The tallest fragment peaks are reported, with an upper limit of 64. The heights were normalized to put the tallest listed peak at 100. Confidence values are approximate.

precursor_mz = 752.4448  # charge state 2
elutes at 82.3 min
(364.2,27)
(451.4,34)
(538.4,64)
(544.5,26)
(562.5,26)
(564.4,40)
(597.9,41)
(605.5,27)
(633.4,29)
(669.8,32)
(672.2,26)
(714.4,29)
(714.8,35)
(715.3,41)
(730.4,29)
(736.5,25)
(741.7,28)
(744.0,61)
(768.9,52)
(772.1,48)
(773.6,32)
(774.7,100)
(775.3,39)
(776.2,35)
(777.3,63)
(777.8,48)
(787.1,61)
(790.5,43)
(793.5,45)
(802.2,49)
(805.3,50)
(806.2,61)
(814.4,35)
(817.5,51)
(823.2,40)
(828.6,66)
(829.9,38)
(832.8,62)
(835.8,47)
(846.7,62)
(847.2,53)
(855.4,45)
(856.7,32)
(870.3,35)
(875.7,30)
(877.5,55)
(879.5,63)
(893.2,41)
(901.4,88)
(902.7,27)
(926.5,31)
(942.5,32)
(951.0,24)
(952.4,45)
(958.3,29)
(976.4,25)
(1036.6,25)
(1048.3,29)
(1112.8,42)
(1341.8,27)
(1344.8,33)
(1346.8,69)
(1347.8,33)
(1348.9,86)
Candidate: [TMTpro]-SGIAC[Carbamidomethyl]FLK[TMTpro]
P(correct): 90%
Elemental formula: C56[13C]14H116N12[15N]4O17S; Matched intensity: 11%; Bonds covered: 6 of 7; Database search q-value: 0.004; Protein match: Tumor necrosis factor ligand superfamily member (TNFSF10, F6S9W7); Stretches of unproven order: G2-I3
Peaks accounted for:
(364.2,27) "a1"
(451.4,34) "y1"
(538.4,64) "?"
(544.5,26) "b3-H2O"
(562.5,26) "b3"
(564.4,40) "y2"
(597.9,41) "?"
(605.5,27) "?"
(633.4,29) "b4"
(669.8,32) "?"
(672.2,26) "?"
(714.4,29) "?"
(714.8,35) "?"
(715.3,41) "?"
(730.4,29) "?"
(736.5,25) "?"
(741.7,28) "?"
(744.0,61) "?"
(768.9,52) "?"
(772.1,48) "?"
(773.6,32) "?"
(774.7,100) "?"
(775.3,39) "?"
(776.2,35) "?"
(777.3,63) "?"
(777.8,48) "?"
(787.1,61) "?"
(790.5,43) "?"
(793.5,45) "b5"
(802.2,49) "?"
(805.3,50) "?"
(806.2,61) "?"
(814.4,35) "?"
(817.5,51) "?"
(823.2,40) "?"
(828.6,66) "?"
(829.9,38) "?"
(832.8,62) "?"
(835.8,47) "?"
(846.7,62) "?"
(847.2,53) "?"
(855.4,45) "?"
(856.7,32) "?"
(870.3,35) "?"
(875.7,30) "?"
(877.5,55) "?"
(879.5,63) "?"
(893.2,41) "?"
(901.4,88) "?"
(902.7,27) "?"
(926.5,31) "?"
(942.5,32) "y5"
(951.0,24) "?"
(952.4,45) "?"
(958.3,29) "?"
(976.4,25) "?"
(1036.6,25) "?"
(1048.3,29) "?"
(1112.8,42) "y7"
(1341.8,27) "?"
(1344.8,33) "?"
(1346.8,69) "?"
(1347.8,33) "?"
(1348.9,86) "?"

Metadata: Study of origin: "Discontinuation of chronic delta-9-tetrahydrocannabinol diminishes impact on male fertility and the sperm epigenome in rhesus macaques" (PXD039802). The biological material was derived from Macaca mulatta. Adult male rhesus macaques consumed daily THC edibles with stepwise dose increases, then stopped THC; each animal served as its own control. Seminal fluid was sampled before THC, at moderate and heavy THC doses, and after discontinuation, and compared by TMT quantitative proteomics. Recorded for this sample: run type: fraction series; material: seminal fluid; mixed conditions: pre-THC, moderate THC, heavy THC and post-discontinuation samples plus pooled reference. Proteolytic enzyme: trypsin. Data acquired on Orbitrap Fusion. Fragment m/z values are accurate only to about 0.5.